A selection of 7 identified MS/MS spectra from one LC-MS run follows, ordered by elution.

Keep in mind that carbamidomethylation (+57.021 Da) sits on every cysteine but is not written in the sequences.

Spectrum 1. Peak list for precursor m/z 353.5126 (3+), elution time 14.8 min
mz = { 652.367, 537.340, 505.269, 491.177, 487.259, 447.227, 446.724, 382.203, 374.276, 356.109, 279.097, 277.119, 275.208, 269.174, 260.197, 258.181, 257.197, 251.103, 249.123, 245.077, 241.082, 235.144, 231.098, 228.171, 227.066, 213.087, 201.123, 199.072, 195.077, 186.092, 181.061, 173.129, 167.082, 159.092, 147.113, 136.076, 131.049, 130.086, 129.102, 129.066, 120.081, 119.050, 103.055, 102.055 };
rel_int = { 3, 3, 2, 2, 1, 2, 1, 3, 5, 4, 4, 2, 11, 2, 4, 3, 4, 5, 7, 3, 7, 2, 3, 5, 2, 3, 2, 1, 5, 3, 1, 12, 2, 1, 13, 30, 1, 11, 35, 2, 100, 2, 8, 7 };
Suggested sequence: FEEDYVKK with an M+1 precursor
Chance of being right: 99%
Bonds covered: 6 of 7 | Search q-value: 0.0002 | Neutral mass: 1057.516 Da (M+1 peak)
Peak labels: 102.06 -> imm E | 120.08 -> imm F | 129.10 -> y1-18 | 130.09 -> y1-17 | 136.08 -> imm Y | 147.11 -> y1 | 227.07 -> internal-ED-18 | 228.17 -> internal-VK | 245.08 -> internal-ED | 249.12 -> a2 | 251.10 -> internal-DY-28 | 257.20 -> y2-18 | 258.18 -> y2-17 | 269.17 -> y4^2 | 275.21 -> y2 | 277.12 -> b2 | 279.10 -> internal-DY | 374.28 -> y3 | 382.20 -> y6-18^2 | 446.72 -> y7-18^2 | 447.23 -> y7-18^2 13C | 537.34 -> y4 | 652.37 -> y5

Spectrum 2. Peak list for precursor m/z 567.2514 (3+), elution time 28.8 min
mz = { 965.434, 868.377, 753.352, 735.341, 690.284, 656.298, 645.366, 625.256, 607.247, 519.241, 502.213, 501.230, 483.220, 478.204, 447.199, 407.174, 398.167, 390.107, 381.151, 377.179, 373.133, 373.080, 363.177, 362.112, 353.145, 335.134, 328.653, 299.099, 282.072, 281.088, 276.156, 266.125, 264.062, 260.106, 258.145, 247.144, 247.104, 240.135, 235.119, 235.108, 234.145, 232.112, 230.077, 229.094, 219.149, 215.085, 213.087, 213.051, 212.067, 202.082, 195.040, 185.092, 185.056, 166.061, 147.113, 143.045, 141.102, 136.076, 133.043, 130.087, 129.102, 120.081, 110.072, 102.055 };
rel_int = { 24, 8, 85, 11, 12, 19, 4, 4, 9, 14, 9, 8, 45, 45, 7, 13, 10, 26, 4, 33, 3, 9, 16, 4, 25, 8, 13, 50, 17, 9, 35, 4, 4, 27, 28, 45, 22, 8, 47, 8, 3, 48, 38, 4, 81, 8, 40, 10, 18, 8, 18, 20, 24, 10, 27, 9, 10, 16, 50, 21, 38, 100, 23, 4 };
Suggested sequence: DNCVFVPDPHQN[Deamidated]EK
Chance of being right: 95%
Bonds covered: 9 of 13 | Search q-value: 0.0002 | Neutral mass: 1698.732 Da
Peak labels: 102.06 -> imm E | 110.07 -> imm H | 120.08 -> imm F | 129.10 -> y1-18 | 130.09 -> y1-17 | 133.04 -> imm C(cam) | 147.11 -> y1 | 185.09 -> internal-PD-28 | 202.08 -> a2 | 212.07 -> b2-18 | 213.05 -> b2-17 | 213.09 -> internal-PD | 219.15 -> internal-VF-28 | 230.08 -> b2 | 232.11 -> internal-CV-28 | 235.12 -> internal-PH | 247.14 -> internal-VF | 258.15 -> y2-18 | 260.11 -> internal-CV | 266.13 -> internal-HQ | 276.16 -> y2 | 328.65 -> y5^2 | 362.11 -> a3 | 363.18 -> internal-PHQ | 373.08 -> b3-17 | 373.13 -> internal-QN[Deamidated]E | 377.18 -> y6^2 | 381.15 -> internal-HQN[Deamidated] | 390.11 -> b3 | 407.17 -> internal-CVF | 447.20 -> internal-PDPH | 478.20 -> internal-DPHQ | 483.22 -> y8^2 | 501.23 -> y4-18 | 502.21 -> y4-17 | 519.24 -> y4 | 607.25 -> internal-PHQN[Deamidated]E | 656.30 -> y5 | 690.28 -> internal-PDPHQN[Deamidated] | 735.34 -> y6-18 | 753.35 -> y6 | 868.38 -> y7 | 965.43 -> y8

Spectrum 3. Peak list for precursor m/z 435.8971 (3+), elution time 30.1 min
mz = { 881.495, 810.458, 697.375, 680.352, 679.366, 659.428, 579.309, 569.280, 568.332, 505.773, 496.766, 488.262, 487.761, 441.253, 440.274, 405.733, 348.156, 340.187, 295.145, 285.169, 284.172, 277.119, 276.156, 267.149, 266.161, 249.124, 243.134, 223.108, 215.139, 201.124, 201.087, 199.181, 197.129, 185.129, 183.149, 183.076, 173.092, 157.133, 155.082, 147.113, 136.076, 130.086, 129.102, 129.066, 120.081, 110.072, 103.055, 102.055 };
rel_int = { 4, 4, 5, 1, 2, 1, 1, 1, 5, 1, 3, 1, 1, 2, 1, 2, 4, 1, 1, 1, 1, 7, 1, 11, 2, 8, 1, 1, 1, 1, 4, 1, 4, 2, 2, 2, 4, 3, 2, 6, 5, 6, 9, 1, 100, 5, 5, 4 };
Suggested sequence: FFEALEQRHK with an M+1 precursor
Chance of being right: 99%
Bonds covered: 9 of 9 | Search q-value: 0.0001 | Neutral mass: 1304.669 Da (M+1 peak)
Peak labels: 102.06 -> imm E | 110.07 -> imm H | 120.08 -> imm F | 129.10 -> y1-18 | 130.09 -> y1-17 | 147.11 -> y1 | 157.13 -> internal-AL-28 | 173.09 -> internal-EA-28 | 183.08 -> internal-EA-18 | 185.13 -> internal-AL | 201.09 -> internal-EA | 215.14 -> internal-LE-28 | 243.13 -> internal-LE | 249.12 -> internal-FE-28 | 266.16 -> y2-18 | 267.15 -> a2 | 276.16 -> y4-17^2 | 277.12 -> internal-FE | 284.17 -> y2 | 285.17 -> internal-QR | 295.15 -> b2 | 340.19 -> y5-18^2 | 348.16 -> internal-FEA | 405.73 -> y6^2 | 440.27 -> y3 | 441.25 -> y7^2 | 496.77 -> y8-18^2 | 505.77 -> y8^2 | 568.33 -> y4 | 579.31 -> y9^2 | 679.37 -> y5-18 | 680.35 -> y5-17 | 697.38 -> y5 | 810.46 -> y6 | 881.50 -> y7

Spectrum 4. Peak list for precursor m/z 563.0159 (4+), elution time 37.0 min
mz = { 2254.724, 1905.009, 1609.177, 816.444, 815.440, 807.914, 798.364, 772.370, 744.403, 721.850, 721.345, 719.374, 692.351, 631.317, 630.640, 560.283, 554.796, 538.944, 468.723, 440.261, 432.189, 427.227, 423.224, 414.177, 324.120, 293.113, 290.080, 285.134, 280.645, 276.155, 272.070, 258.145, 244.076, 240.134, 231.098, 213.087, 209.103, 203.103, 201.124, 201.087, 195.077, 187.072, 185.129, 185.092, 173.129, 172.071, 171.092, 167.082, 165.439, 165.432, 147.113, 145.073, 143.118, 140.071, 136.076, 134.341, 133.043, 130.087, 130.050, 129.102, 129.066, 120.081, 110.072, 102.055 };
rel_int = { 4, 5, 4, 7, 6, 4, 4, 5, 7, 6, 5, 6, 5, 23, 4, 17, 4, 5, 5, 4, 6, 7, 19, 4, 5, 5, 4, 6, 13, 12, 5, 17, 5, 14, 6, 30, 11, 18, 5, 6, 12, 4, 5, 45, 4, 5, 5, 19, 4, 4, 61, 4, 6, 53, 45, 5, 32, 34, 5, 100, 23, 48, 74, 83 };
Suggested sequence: ETECNGERAKEEALAHFEK with an M+1 precursor
Chance of being right: 95%
Bonds covered: 9 of 18 | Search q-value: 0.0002 | Neutral mass: 2248.034 Da (M+1 peak)
Peak labels: 102.06 -> a1 | 110.07 -> imm H | 120.08 -> imm F | 129.10 -> y1-18 | 130.09 -> y1-17 | 133.04 -> imm C(cam) | 147.11 -> y1 | 172.07 -> internal-NG | 185.13 -> internal-AL | 187.07 -> internal-GE | 201.09 -> internal-EA | 203.10 -> a2 | 209.10 -> internal-AH | 213.09 -> b2-18 | 231.10 -> b2 | 258.15 -> y2-18 | 272.07 -> internal-EC-18 | 276.16 -> y2 | 280.65 -> y4^2 | 285.13 -> internal-HF | 290.08 -> internal-EC | 414.18 -> internal-HFE | 423.22 -> y3 | 538.94 -> y14^3 | 560.28 -> y4 | 631.32 -> y5 | 744.40 -> y6 | 807.91 -> y14^2 | 815.44 -> y7 | 816.44 -> y7 13C

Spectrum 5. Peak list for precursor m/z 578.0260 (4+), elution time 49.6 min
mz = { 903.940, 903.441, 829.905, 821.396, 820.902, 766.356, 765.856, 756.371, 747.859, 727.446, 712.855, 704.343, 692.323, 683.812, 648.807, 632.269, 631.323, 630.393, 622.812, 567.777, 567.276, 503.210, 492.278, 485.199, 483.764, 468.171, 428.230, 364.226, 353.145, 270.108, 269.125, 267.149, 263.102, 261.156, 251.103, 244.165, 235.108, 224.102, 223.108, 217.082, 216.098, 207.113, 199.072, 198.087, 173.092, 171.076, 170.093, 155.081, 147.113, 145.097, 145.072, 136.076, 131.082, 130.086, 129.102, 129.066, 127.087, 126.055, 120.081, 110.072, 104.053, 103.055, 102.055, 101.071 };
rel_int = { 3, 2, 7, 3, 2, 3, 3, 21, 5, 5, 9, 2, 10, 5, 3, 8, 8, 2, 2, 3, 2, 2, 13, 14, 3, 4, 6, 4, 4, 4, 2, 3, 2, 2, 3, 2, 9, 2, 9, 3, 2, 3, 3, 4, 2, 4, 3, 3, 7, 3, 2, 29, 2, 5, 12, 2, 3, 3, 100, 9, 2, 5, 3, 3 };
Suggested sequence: QSATDFFSYYDSHRRSVNK with an M+1 precursor
Chance of being right: 99%
Bonds covered: 9 of 18 | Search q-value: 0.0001 | Neutral mass: 2308.075 Da (M+1 peak)
Peak labels: 101.07 -> a1 | 110.07 -> imm H | 120.08 -> imm F | 129.10 -> y1-18 | 130.09 -> y1-17 | 131.08 -> y2^2 | 136.08 -> imm Y | 145.10 -> internal-AT-28 | 147.11 -> y1 | 155.08 -> internal-AT-18 | 173.09 -> internal-AT | 198.09 -> b2-18 | 199.07 -> b2-17 | 207.11 -> internal-FS-28 | 216.10 -> b2 | 217.08 -> internal-TD | 223.11 -> internal-SY-28 | 235.11 -> internal-FS | 251.10 -> internal-SY | 261.16 -> y2 | 263.10 -> internal-DF | 269.13 -> b3-18 | 270.11 -> b3-17 | 483.76 -> y8-17^2 | 485.20 -> b5-18 | 492.28 -> y8^2 | 503.21 -> b5 | 622.81 -> y10-17^2 | 631.32 -> y10^2 | 632.27 -> b6-18 | 704.34 -> y11-17^2 | 712.86 -> y11^2 | 747.86 -> y12-17^2 | 756.37 -> y12^2 | 820.90 -> y13-18^2 | 821.40 -> y13-17^2 | 829.91 -> y13^2 | 903.44 -> y14^2 | 903.94 -> y14^2 13C

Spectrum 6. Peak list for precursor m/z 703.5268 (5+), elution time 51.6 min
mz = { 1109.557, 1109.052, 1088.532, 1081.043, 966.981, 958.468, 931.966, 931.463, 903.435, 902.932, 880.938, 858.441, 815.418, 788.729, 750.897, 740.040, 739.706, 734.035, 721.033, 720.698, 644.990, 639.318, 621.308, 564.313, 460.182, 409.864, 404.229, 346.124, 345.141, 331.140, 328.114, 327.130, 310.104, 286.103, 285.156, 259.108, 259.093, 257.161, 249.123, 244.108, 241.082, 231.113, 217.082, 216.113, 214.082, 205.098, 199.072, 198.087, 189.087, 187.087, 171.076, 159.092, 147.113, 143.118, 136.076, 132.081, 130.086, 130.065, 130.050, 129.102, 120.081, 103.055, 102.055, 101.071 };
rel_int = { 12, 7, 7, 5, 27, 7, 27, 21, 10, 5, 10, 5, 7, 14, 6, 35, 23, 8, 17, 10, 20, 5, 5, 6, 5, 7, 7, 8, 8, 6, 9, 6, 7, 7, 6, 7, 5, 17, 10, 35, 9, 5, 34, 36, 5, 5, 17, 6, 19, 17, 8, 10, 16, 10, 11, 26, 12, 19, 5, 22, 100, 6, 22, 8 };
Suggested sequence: GWSESEQSEEFGGGIATMERKQTENARPSGEK with an M+1 precursor
Chance of being right: 90%
Bonds covered: 14 of 31 | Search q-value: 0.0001 | Neutral mass: 3512.598 Da (M+1 peak)
Peak labels: 101.07 -> imm Q | 102.06 -> imm E | 120.08 -> imm F | 129.10 -> y1-18 | 130.09 -> y1-17 | 147.11 -> y1 | 159.09 -> imm W | 189.09 -> internal-SE-28 | 199.07 -> internal-SE-18 | 205.10 -> internal-FG | 216.11 -> a2 | 217.08 -> internal-SE | 241.08 -> internal-EE-18 | 244.11 -> b2 | 257.16 -> internal-KQ | 259.09 -> internal-EE | 285.16 -> internal-GGGI | 327.13 -> internal-SEQ-18 | 328.11 -> internal-ESE-18 | 331.14 -> b3 | 345.14 -> internal-SEQ | 346.12 -> internal-ESE | 460.18 -> b4 | 621.31 -> y16^3 | 644.99 -> y17^3 | 720.70 -> y20^3 | 721.03 -> y20^3 13C | 739.71 -> y21^3 | 740.04 -> y21^3 13C | 750.90 -> y13^2 | 788.73 -> y22^3 | 815.42 -> y14^2 | 858.44 -> y8 | 880.94 -> y15^2 | 931.46 -> y16^2 | 931.97 -> y16^2 13C | 958.47 -> y17-17^2 | 966.98 -> y17^2 | 1088.53 -> y10 | 1109.05 -> y21^2 | 1109.56 -> y21^2 13C

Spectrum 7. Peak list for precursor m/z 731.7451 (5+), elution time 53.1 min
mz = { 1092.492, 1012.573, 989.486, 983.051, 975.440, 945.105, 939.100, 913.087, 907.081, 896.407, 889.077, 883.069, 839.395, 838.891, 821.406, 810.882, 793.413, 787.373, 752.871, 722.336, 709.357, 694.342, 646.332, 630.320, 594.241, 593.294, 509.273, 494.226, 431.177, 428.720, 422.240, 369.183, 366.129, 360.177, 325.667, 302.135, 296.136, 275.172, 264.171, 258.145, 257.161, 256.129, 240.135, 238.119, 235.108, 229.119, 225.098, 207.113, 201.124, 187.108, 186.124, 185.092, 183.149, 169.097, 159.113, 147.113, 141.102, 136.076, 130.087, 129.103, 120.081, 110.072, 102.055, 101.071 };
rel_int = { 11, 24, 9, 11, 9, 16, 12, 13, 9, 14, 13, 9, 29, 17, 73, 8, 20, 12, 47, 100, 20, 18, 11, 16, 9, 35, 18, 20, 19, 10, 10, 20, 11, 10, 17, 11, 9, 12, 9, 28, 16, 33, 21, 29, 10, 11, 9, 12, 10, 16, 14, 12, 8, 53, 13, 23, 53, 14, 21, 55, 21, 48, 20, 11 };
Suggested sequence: KYSDVEVPASVTGHSFASDGDSGTCSPLRHSFQK with an M+1 precursor
Chance of being right: 99%
Bonds covered: 18 of 33 | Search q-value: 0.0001 | Neutral mass: 3653.689 Da (M+1 peak)
Peak labels: 101.07 -> imm Q | 102.06 -> imm E | 110.07 -> imm H | 120.08 -> imm F | 129.10 -> y1-18 | 130.09 -> y1-17 | 136.08 -> imm Y | 141.10 -> internal-PA-28 | 147.11 -> y1 | 159.11 -> internal-SV-28 | 169.10 -> internal-PA | 185.09 -> internal-SP | 187.11 -> internal-SV | 201.12 -> internal-VT | 207.11 -> internal-SF-28 | 225.10 -> internal-HS | 229.12 -> internal-VE | 235.11 -> internal-SF | 238.12 -> internal-PAS-18 | 256.13 -> internal-PAS | 257.16 -> y2-18 | 258.15 -> y2-17 | 264.17 -> a2 | 275.17 -> y2 | 296.14 -> internal-TGH | 302.14 -> internal-SDV | 366.13 -> internal-YSD | 422.24 -> y3 | 431.18 -> internal-SDVE | 494.23 -> b4 | 509.27 -> y4 | 593.29 -> b5 | 630.32 -> y10^2 | 646.33 -> y5 | 694.34 -> a6 | 709.36 -> y12^2 | 722.34 -> b6 | 752.87 -> y13^2 | 793.41 -> a7 | 821.41 -> b7 | 838.89 -> y15^2 | 839.40 -> y15^2 13C | 889.08 -> y25^3 | 896.41 -> y16^2 | 945.11 -> y27^3 | 975.44 -> y18^2 | 989.49 -> b9 | 1012.57 -> y8 | 1092.49 -> y20^2

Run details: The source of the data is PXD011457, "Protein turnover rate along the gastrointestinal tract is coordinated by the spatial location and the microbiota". Taxonomy: Mus musculus. Sample details: fraction: SAX fraction pH 3. Digestion was done with trypsin. Fragmentation type: HCD.